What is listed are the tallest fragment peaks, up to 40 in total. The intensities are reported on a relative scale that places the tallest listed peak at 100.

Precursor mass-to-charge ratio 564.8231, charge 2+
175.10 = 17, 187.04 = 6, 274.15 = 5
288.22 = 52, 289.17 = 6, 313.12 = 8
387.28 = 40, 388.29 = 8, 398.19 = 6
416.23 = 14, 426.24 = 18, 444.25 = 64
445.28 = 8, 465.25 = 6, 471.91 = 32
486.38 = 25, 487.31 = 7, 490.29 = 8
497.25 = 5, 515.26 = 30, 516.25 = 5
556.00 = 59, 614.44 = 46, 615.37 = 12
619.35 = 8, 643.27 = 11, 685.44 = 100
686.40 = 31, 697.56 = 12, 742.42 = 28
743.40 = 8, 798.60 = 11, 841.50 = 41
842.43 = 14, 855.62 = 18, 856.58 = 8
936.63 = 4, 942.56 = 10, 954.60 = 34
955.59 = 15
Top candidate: DASGLAQVVIR
How sure: 99%
Mods: none
Elemental formula: C48H85N15O16
Precursor mass error: +1.6 ppm
Intensity explained: 94%
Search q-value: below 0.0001
Protein match: Aspartate--tRNA(Asp/Asn) ligase (aspS, U1FEL5)
Observed mass: 1127.632 Da
Explained peaks:
685.44 y6
444.25 b5
556.00 precursor-H2O++
288.22 y2
614.44 y5
841.50 b9
387.28 y3
954.60 b10
471.91 y9++
686.40 y6 isotope
515.26 b6
742.42 b8
486.38 y4
855.62 y8
426.24 b5-H2O
175.10 y1
955.59 b10 isotope
416.23 a5
842.43 b9 isotope
615.37 y5 isotope
643.27 b7
798.60 y7
942.56 y9
445.28 b5 isotope
743.40 b8 isotope
856.58 y8 isotope
313.12 b4-H2O
388.29 y3 isotope
187.04 b2
274.15 b3
497.25 b6-H2O
516.25 b6 isotope
936.63 b10-H2O

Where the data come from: The biological material was derived from Cutibacterium granulosum DSM 20700. The protein sample was treated with trypsin for digestion. Fragmentation was carried out by CID, with Orbitrap Fusion Lumos as the instrument. Expect fragment mass errors of up to 0.5 m/z.